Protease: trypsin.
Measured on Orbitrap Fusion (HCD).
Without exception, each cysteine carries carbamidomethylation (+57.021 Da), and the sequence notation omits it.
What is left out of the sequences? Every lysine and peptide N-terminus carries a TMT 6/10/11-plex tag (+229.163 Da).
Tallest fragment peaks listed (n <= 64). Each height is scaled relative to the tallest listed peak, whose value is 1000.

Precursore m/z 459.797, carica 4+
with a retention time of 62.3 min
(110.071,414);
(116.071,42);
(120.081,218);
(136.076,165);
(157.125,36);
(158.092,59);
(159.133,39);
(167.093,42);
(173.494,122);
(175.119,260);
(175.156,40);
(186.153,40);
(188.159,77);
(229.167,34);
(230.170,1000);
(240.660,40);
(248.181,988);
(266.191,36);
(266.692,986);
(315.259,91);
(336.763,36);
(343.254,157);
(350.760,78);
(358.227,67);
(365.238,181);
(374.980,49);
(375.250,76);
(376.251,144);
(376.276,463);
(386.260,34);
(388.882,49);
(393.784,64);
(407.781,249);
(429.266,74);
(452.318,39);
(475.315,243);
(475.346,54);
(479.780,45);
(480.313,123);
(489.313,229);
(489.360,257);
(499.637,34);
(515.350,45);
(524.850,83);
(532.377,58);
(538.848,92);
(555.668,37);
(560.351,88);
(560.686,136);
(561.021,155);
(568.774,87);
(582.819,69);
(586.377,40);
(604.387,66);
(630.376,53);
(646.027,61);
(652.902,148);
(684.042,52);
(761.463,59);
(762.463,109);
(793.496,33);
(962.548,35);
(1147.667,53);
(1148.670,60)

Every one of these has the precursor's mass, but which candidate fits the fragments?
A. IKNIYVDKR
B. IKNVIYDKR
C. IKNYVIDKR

Answer: C
Looking at matched b and y ions, we get 7 for A, 7 for B and 9 for C.

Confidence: 99%
Matched peaks: y1 = 175.119 | y2 = 532.377 | y2^2 = 266.692 | b1 = 343.254 | b2^2 = 350.760 | b3^2 = 407.781 | b4^2 = 489.313 | b5^2 = 538.848 | b7^2 = 652.902 | y1-NH3 = 158.092 | y2-NH3 = 515.350 | y3-NH3 = 630.376 | a1 = 315.259 | internal IDK = 586.377 | imm. Y = 136.076 | whole tag = 230.170